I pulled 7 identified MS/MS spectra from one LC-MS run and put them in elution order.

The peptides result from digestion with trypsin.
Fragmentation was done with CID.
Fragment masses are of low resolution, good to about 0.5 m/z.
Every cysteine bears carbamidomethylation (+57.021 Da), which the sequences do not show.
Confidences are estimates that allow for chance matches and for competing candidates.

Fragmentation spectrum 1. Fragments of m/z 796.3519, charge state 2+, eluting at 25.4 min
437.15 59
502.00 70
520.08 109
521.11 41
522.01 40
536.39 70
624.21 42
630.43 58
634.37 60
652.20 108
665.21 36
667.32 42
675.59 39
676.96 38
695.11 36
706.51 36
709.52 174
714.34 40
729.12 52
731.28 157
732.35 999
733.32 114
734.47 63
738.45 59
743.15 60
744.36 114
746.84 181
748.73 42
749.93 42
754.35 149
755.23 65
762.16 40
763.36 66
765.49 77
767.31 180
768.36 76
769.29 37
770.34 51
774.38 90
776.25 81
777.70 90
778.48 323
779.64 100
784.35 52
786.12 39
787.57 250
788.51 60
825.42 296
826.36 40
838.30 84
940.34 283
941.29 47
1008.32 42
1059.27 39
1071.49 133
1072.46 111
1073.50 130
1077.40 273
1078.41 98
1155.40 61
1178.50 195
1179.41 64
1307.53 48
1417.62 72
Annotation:
825.42	y7
940.34	y8
1077.40	y9
787.57	precursor-H2O 2+
1178.50	y10
746.84	y13 2+
767.31	b7
709.52	y12-H2O 2+ or b13 2+
754.35	y6
652.20	b6
1078.41	y9 isotope
838.30	b8
768.36	b7 isotope
755.23	y6 isotope
1179.41	y10 isotope
1155.40	b11
634.37	b6-H2O
437.15	y3
1307.53	y11
941.29	y8 isotope
624.21	a6
667.32	y5
1008.32	b10-H2O
826.36	y7 isotope
First choice: VGQETHDASTEFDR
Confidence: 99%

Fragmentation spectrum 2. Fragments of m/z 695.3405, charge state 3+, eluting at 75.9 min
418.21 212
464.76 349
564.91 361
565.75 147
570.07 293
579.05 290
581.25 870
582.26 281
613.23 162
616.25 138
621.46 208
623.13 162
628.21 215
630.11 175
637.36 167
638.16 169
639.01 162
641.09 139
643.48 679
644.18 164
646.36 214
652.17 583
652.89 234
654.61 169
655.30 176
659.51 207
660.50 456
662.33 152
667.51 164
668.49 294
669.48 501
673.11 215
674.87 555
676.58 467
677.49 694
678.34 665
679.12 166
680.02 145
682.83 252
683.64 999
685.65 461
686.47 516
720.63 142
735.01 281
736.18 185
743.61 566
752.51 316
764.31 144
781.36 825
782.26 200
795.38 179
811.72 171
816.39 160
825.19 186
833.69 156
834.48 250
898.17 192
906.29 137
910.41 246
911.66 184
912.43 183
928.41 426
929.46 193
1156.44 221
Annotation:
581.25	y4
781.36	y6
643.48	b11-H2O 2+
652.17	b11 2+
928.41	y7
752.51	b13 2+
579.05	b10 2+
582.26	y4 isotope
910.41	y15 2+ or y7-H2O
1156.44	b10
418.21	y3
782.26	y6 isotope
898.17	b15 2+
764.31	y6-NH3
First choice: TYDLLHADNLFSIYQDR
Confidence: 99%

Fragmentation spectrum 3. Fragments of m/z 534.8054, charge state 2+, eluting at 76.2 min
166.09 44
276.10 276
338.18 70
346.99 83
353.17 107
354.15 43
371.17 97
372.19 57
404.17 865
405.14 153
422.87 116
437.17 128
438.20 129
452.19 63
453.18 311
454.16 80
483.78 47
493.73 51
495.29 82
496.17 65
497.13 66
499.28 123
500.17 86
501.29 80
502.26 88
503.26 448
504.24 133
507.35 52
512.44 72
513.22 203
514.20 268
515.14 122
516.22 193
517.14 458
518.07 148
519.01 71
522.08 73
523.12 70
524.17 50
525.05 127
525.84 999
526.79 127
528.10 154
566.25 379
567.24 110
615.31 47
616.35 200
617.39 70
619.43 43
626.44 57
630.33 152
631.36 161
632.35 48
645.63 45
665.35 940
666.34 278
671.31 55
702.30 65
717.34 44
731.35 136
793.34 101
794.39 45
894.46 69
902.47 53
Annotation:
525.84	precursor-H2O 2+
665.35	b6
404.17	y3
503.26	y4
566.25	b5
453.18	b4
666.34	b6 isotope
276.10	y2
616.35	y5
405.14	y3 isotope
731.35	y6
504.24	y4 isotope
422.87	y7 2+
567.24	b5 isotope
793.34	b7
454.16	b4 isotope
617.39	y5 isotope
338.18	b3
894.46	b8
794.39	b7 isotope
First choice: (pyro)-QLLDLVQTR
Confidence: 99%

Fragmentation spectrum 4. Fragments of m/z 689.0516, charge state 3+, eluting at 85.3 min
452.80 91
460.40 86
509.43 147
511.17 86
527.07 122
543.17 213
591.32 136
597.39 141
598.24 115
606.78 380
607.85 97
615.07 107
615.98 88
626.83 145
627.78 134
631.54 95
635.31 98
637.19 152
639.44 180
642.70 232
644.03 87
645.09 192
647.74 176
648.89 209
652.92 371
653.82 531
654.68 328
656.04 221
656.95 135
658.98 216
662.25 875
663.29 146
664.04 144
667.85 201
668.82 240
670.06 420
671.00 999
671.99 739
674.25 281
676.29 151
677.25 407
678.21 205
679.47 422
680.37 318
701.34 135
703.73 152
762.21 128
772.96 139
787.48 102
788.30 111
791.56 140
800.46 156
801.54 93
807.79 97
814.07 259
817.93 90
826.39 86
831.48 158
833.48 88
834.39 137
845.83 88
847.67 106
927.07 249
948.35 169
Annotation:
679.47	b13-H2O 2+
814.07	y15 2+
927.07	y17 2+
543.17	y5
762.21	b14 2+
787.48	y7
635.31	b6
452.80	b9 2+
833.48	b8
First choice: IVLIPVVVAVDCPFPPSDK
Confidence: 90%

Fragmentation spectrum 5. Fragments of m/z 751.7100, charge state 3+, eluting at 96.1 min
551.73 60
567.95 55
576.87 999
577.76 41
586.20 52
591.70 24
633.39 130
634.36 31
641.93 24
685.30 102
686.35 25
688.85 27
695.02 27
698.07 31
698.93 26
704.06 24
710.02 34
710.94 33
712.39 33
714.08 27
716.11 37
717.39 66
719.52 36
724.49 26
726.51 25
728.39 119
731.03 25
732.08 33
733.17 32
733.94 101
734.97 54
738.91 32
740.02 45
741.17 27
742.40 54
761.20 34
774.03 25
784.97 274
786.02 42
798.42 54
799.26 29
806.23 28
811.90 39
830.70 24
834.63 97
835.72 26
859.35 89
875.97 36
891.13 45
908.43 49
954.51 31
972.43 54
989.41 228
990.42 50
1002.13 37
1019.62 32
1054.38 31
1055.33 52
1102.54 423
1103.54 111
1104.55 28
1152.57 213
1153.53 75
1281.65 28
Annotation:
784.97	y14 2+
728.39	y13 2+
685.30	b6
834.63	y15 2+
859.35	y7
798.42	b7
972.43	y8
586.20	b5
799.26	b7 isotope
1281.65	b12
686.35	b6 isotope
First choice: DEDLLVLPTDAVLFEDSSFK
Confidence: 90%

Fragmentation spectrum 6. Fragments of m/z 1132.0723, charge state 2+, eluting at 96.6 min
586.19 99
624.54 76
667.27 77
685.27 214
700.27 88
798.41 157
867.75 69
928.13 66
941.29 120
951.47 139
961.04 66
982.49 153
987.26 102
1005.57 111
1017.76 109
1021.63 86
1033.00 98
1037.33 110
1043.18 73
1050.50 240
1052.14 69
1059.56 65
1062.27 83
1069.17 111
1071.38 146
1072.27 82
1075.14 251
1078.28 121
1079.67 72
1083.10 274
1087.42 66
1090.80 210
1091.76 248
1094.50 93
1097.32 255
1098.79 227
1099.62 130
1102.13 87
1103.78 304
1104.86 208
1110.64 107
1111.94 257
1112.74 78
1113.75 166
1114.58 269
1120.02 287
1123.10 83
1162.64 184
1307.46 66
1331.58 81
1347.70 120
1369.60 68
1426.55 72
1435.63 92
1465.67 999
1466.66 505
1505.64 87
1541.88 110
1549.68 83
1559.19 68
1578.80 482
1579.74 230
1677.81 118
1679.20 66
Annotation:
1465.67	y13
1466.66	y13 isotope
1578.80	y14
1579.74	y14 isotope
685.27	b6
798.41	b7
982.49	y8
1677.81	y15
1541.88	b14
586.19	b5
1123.10	precursor-H2O 2+
667.27	b6-H2O
First choice: DEDLLVLPTDAVLFEDPSFK
Confidence: 90%

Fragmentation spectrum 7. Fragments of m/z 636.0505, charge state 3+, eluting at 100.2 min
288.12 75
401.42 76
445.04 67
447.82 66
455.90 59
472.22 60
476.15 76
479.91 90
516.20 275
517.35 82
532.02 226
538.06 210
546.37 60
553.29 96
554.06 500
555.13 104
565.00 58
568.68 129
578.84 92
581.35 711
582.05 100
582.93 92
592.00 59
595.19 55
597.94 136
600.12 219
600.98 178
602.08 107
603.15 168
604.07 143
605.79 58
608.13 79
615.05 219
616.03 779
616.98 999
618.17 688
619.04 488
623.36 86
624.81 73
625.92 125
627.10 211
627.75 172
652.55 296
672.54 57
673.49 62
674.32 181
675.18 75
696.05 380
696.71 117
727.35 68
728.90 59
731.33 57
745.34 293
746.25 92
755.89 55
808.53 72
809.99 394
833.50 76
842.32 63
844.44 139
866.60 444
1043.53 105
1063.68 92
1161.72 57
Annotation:
616.98	b12 2+
581.35	b11 2+
866.60	b17 2+
809.99	b16 2+
696.05	b14 2+
652.55	b13 2+
745.34	y7
516.20	y4
532.02	b10 2+
674.32	y6
603.15	y5
844.44	y8
746.25	y7 isotope
517.35	y4 isotope
288.12	y2
675.18	y6 isotope
727.35	y7-H2O
1161.72	b11
First choice: LPTLPNSLLLVAASDLLR
Confidence: 90%